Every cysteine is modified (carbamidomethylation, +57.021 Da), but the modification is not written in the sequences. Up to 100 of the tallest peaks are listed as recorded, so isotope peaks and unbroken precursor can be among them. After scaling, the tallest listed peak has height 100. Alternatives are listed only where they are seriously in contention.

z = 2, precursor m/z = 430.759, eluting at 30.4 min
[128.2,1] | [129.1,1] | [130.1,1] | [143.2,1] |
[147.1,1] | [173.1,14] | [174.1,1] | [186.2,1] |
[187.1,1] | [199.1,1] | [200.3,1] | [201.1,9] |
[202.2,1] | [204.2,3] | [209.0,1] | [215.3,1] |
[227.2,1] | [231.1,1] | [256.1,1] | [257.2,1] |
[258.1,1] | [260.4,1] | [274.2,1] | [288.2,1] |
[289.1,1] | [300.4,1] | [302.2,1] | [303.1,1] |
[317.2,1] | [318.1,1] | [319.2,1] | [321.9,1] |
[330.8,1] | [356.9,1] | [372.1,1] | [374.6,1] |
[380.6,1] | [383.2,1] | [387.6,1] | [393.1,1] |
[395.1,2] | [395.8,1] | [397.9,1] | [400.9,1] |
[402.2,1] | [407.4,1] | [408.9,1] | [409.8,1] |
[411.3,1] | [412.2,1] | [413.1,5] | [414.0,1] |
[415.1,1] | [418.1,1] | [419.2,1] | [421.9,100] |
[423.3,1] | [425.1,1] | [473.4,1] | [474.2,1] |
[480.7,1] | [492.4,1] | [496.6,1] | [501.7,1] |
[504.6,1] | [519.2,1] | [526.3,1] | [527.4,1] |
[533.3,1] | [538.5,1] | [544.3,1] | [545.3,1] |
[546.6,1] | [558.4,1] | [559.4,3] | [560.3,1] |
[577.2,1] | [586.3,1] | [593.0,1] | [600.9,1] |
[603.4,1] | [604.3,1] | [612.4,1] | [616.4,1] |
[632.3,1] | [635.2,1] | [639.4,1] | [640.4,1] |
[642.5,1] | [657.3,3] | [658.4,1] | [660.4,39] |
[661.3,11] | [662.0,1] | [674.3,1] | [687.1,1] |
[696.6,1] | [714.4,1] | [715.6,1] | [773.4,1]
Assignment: SLTELIGK - firm
Molecular formula: C38H69N9O13 | Cleavages seen: 3 of 7 | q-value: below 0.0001
Ion assignments: 173.1: a2; 201.1: b2; 204.2: y2; 413.1: b4-H2O; 414.0: b4-H2O 13C; 421.9: precursor-H2O 2+; 559.4: y5; 560.3: y5 13C; 657.3: b6; 658.4: b6 13C; 660.4: y6; 661.3: y6 13C

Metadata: The sample comes from Eubacterium limosum. Conditions of this sample: strain: ATCC 8486; genome: CP019962.1; material: cells; treatment: gamma-butyrobetaine as growth substrate; dose: 50 mM; medium: defined anaerobic low salt medium. Proteins were subjected to digestion with trypsin. The instrument used was Orbitrap Fusion. Fragment tolerance: 0.5 m/z.